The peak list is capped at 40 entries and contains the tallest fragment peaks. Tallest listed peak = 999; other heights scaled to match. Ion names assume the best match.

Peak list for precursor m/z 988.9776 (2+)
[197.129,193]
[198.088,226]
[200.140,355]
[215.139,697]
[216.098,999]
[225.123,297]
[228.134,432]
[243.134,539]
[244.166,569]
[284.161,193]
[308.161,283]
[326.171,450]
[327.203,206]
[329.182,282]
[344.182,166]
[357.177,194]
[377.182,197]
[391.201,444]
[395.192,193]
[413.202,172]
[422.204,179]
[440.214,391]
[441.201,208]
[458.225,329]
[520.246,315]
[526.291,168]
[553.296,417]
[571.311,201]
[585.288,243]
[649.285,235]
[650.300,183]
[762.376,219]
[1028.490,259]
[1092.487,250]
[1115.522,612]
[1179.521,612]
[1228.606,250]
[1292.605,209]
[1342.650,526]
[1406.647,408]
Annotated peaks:
y2 244.166
y3 391.201
y4 520.246
y5 649.285
y6 762.376
y9 1092.487
y10 1179.521
y11 1292.605
y12 1406.647
b2 243.134
b3 344.182
b4 458.225
b5 571.311
y3-CH4SO 327.203
y5-CH4SO 585.288
y9-CH4SO 1028.490
y10-CH4SO 1115.522
y11-CH4SO 1228.606
y12-CH4SO 1342.650
b2-H2O 225.123
b3-H2O 326.171
b4-H2O 440.214
b4-NH3 441.201
b5-H2O 553.296
a2 215.139
internal TN-H2O 198.088
internal NI-CO 200.140
internal TN 216.098
internal NI 228.134
internal LTN 329.182
internal NEI 357.177
Suggested sequence: ELTNINLSSNEIEEM[Oxidation]PK (0.99)
Mods: oxidation on M15 | Formula: C82H137N21O33S | Error: -0.1 ppm | Matched intensity: 87% | Order not fixed by the main ion series: E1-L2, S9-E11, P16-K17

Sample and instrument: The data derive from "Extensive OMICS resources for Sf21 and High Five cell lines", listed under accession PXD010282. Species in the dataset: Spodoptera frugiperda and Trichoplusia ni. Recorded for this sample: strain: Sf21; material: cells; extract: tryptic peptides, high pH reversed-phase prefractionated; method: MaxQuant Andromeda peak list, HCD FTMS. Digestion enzyme: trypsin. Charge deconvolution was applied to those fragments whose charge was readable.